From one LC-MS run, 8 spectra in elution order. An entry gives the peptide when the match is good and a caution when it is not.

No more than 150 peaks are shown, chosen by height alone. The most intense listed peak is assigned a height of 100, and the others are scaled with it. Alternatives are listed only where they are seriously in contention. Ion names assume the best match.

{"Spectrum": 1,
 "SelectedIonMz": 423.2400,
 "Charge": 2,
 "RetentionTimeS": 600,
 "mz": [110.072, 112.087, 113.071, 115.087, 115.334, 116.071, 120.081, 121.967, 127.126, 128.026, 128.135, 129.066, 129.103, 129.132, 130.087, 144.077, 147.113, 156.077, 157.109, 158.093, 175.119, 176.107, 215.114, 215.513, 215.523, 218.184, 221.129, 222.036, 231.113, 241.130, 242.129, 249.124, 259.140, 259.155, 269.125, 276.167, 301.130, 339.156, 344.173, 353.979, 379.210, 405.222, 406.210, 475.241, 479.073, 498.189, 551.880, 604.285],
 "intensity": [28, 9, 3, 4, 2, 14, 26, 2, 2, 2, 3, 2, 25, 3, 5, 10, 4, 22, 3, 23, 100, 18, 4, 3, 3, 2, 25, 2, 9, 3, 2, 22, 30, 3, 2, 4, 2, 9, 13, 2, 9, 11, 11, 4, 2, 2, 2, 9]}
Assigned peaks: none
Putative peptide: no reliable match

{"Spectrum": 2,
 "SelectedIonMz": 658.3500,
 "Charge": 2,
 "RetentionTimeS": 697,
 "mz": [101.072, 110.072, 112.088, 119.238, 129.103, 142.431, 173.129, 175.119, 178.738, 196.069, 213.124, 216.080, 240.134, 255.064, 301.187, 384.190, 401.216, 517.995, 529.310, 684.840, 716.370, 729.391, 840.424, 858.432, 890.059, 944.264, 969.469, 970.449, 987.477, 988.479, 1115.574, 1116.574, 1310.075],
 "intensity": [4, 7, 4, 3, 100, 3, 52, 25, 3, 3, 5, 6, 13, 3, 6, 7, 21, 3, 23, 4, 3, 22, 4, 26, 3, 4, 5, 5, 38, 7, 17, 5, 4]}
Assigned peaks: none
Putative peptide: no peptide assigned

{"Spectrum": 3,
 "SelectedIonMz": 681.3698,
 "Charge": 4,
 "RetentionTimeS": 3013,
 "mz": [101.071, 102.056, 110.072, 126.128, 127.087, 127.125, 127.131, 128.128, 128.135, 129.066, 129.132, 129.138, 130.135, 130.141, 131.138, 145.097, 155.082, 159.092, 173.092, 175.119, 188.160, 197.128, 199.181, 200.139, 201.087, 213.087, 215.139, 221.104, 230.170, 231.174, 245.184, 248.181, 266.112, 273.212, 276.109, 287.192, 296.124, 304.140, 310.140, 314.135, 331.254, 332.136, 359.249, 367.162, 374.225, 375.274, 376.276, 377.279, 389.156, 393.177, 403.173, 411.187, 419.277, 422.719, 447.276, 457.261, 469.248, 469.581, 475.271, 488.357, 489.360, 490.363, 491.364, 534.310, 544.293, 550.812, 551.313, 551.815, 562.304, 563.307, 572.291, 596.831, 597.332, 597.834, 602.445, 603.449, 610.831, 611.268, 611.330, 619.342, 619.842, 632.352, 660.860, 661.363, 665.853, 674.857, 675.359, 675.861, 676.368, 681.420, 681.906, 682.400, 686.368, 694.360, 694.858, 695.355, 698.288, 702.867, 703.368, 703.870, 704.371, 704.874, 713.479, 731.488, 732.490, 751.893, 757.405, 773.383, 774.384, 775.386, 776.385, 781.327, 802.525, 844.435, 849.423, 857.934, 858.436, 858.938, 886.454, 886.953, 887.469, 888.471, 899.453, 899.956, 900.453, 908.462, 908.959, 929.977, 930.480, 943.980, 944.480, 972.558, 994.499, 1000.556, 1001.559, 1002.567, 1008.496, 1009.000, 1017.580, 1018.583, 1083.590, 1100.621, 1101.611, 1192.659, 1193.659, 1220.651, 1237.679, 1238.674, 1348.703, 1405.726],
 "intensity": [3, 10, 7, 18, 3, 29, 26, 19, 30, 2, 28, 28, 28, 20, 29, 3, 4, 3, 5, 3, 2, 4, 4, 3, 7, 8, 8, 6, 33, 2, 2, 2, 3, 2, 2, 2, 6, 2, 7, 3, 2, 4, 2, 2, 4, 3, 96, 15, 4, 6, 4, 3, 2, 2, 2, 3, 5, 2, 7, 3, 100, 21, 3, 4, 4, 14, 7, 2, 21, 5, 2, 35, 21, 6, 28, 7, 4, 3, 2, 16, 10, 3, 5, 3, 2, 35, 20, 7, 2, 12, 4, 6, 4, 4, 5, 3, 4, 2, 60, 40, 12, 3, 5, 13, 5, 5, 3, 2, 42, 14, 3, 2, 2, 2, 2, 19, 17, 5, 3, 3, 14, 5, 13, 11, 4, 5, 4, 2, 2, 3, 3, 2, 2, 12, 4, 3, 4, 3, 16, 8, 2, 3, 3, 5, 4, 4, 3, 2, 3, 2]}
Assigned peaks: none
Putative peptide: no confident match

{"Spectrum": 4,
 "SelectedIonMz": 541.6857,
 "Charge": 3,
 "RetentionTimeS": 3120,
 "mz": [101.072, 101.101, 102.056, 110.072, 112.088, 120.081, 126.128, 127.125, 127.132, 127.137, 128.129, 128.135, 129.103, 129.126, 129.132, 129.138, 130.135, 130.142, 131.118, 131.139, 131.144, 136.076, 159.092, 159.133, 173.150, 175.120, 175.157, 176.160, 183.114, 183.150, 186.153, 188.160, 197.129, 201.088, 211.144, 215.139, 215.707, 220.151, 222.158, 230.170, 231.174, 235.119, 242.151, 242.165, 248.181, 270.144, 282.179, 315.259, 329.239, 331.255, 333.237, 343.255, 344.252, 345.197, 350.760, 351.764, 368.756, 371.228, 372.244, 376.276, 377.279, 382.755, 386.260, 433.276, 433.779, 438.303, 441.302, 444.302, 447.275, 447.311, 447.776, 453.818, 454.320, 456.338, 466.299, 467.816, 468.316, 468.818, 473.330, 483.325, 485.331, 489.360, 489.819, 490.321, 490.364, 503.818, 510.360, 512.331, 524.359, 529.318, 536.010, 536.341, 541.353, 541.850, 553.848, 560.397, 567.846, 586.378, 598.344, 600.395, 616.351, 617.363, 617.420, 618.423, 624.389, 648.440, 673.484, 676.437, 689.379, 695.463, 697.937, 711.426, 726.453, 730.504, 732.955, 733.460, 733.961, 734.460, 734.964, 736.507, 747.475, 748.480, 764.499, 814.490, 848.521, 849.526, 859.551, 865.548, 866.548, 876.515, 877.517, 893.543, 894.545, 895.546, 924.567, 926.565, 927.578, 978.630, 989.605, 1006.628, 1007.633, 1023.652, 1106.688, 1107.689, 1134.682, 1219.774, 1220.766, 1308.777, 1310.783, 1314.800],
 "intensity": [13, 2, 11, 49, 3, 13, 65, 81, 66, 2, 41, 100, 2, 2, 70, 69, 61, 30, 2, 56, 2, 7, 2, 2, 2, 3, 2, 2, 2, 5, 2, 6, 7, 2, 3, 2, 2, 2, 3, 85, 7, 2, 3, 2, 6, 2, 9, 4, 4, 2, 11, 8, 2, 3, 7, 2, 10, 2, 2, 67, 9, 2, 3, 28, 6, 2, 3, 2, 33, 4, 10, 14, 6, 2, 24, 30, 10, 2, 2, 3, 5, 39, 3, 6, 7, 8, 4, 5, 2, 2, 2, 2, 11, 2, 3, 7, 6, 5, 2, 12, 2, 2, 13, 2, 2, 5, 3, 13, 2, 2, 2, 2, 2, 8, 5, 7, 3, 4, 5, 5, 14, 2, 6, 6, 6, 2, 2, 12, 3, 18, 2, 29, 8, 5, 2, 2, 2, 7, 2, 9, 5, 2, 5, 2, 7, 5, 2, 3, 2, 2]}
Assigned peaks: none
Putative peptide: not identified

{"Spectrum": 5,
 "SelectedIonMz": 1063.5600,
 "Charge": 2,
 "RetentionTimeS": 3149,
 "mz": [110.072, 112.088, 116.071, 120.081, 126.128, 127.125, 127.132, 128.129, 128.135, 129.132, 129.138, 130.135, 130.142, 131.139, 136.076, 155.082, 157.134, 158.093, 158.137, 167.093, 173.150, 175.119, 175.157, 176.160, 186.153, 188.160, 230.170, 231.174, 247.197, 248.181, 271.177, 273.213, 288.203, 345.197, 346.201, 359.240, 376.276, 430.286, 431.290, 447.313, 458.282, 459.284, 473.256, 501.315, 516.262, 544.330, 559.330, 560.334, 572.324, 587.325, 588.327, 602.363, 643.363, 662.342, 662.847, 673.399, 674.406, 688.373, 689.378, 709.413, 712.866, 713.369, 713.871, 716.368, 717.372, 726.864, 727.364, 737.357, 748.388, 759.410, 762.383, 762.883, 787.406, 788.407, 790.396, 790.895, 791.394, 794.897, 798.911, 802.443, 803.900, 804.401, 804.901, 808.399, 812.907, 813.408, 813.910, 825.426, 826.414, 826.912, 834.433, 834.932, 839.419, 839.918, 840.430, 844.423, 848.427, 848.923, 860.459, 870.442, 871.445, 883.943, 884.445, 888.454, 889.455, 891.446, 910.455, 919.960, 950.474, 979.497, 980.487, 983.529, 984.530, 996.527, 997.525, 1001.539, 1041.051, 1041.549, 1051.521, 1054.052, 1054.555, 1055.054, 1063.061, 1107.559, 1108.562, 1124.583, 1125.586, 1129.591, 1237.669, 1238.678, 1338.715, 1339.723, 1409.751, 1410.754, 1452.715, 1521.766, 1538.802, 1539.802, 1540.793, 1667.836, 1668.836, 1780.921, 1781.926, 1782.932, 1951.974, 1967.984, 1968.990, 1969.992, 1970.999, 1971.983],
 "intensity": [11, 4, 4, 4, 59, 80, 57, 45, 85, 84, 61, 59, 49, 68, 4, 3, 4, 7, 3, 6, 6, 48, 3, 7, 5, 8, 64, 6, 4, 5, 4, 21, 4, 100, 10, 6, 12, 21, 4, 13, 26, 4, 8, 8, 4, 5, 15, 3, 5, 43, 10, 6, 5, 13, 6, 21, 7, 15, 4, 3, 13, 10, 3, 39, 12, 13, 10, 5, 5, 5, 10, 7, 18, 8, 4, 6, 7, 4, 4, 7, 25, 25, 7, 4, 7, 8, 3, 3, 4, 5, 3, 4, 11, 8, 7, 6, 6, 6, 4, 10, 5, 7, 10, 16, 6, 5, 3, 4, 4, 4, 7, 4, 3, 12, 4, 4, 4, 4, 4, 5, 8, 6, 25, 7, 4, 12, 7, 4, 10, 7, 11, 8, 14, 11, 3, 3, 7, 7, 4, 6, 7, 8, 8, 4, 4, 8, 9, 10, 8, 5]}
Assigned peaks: none
Putative peptide: none found

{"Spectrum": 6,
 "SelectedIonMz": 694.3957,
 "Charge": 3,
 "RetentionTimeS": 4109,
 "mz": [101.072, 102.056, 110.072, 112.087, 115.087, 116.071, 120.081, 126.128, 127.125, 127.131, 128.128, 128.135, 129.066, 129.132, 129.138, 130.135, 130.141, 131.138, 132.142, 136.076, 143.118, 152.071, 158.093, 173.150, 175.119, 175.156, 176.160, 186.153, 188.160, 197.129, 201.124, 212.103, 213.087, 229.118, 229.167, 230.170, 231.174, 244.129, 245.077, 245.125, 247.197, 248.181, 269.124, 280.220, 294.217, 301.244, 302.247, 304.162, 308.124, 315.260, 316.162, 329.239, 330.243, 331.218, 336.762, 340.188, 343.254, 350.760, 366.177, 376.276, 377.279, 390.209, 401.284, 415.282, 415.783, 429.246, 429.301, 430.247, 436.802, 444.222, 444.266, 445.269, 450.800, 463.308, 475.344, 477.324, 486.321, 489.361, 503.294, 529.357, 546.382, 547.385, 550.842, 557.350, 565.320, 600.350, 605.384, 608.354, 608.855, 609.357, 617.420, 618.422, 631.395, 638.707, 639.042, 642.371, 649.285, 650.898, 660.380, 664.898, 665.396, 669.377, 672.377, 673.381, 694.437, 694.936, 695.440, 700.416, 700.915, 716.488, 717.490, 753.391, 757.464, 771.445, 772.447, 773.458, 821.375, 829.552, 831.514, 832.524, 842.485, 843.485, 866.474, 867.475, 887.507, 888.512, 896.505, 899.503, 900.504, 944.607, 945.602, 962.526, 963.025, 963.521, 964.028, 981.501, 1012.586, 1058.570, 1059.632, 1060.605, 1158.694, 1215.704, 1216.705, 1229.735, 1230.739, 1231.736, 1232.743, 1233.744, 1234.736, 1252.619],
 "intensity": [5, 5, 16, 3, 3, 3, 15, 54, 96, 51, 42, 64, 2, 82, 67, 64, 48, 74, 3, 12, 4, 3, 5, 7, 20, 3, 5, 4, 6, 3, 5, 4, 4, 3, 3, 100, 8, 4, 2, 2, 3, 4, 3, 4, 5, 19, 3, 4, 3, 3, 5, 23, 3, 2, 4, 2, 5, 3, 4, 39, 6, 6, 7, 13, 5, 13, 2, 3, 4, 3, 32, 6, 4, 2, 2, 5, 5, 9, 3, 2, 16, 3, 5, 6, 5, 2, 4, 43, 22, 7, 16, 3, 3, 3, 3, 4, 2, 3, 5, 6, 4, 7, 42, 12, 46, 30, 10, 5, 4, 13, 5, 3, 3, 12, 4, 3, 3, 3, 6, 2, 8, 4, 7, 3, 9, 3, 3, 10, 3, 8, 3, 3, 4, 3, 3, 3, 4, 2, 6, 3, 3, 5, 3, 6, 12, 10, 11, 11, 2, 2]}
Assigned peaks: none
Putative peptide: unidentified

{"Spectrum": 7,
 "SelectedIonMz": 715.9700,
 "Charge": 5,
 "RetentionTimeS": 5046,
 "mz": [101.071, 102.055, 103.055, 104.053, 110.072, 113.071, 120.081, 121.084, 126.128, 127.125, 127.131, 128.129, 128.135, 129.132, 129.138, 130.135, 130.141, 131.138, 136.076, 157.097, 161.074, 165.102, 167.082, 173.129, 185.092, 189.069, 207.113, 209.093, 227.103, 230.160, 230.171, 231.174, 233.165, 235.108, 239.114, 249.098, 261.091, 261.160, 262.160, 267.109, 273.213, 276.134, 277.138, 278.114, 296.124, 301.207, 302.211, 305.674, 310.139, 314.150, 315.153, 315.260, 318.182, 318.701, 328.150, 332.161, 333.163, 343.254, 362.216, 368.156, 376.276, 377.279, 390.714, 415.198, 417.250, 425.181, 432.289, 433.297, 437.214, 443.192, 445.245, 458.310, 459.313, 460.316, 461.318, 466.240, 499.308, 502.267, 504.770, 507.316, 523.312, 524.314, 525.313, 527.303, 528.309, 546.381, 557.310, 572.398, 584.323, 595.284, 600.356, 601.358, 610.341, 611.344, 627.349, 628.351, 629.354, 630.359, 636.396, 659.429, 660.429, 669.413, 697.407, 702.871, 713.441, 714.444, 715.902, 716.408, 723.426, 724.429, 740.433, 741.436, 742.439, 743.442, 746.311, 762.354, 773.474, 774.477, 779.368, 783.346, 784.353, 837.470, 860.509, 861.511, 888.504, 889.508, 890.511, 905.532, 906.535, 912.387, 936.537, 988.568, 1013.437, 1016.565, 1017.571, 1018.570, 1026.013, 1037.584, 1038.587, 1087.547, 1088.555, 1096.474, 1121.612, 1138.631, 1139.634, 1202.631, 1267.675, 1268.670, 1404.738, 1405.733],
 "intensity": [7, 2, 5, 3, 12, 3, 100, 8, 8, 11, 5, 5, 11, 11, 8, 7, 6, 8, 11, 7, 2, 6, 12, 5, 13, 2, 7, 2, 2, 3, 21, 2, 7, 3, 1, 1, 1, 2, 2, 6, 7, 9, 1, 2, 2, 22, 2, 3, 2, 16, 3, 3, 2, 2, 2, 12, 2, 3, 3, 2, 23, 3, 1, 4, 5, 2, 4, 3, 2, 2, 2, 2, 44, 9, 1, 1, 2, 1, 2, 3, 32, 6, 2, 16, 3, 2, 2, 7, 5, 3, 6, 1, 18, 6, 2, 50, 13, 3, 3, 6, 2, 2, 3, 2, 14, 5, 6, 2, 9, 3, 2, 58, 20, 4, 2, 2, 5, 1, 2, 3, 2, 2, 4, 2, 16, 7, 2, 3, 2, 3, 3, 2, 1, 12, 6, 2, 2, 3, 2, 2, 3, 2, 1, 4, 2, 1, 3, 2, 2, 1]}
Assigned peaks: none
Putative peptide: unassigned

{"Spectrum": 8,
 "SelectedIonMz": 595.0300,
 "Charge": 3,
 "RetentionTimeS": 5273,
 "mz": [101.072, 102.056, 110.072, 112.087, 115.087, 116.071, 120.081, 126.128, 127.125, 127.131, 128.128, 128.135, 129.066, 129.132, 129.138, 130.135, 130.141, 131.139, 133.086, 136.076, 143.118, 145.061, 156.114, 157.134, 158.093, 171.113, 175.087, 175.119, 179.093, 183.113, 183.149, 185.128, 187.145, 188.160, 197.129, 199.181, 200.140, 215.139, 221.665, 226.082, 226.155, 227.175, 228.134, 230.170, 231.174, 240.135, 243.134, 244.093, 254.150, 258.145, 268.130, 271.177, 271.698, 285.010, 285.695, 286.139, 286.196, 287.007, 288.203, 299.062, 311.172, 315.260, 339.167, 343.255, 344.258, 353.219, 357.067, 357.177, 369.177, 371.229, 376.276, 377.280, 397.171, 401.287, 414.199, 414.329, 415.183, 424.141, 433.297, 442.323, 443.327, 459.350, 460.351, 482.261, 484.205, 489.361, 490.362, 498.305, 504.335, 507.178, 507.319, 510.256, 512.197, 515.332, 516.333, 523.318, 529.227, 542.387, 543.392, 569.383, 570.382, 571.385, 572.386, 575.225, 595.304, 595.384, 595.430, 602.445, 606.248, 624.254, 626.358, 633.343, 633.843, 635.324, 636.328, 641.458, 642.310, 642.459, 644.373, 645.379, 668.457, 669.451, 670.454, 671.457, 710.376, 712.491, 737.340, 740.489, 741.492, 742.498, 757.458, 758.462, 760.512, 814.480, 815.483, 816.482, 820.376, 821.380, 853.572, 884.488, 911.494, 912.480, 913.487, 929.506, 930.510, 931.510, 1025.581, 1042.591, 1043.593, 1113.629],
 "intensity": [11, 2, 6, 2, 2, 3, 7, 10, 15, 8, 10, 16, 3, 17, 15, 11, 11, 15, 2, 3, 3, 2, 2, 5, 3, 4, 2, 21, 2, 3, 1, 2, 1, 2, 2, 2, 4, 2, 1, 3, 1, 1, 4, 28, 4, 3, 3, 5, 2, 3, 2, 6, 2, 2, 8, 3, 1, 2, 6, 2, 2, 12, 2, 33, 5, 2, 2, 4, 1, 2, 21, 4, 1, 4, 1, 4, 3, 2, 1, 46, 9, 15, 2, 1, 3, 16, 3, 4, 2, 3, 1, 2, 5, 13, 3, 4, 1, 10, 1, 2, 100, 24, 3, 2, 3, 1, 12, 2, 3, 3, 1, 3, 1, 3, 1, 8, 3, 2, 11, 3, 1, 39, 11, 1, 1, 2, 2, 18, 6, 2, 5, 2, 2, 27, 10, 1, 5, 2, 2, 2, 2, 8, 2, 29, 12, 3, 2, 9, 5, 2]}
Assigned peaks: none
Putative peptide: not identified

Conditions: The sample under study is from Mus musculus. Conditions of this sample: material: skeletal muscle. Digestion: trypsin. Spectrometer: Q Exactive HF.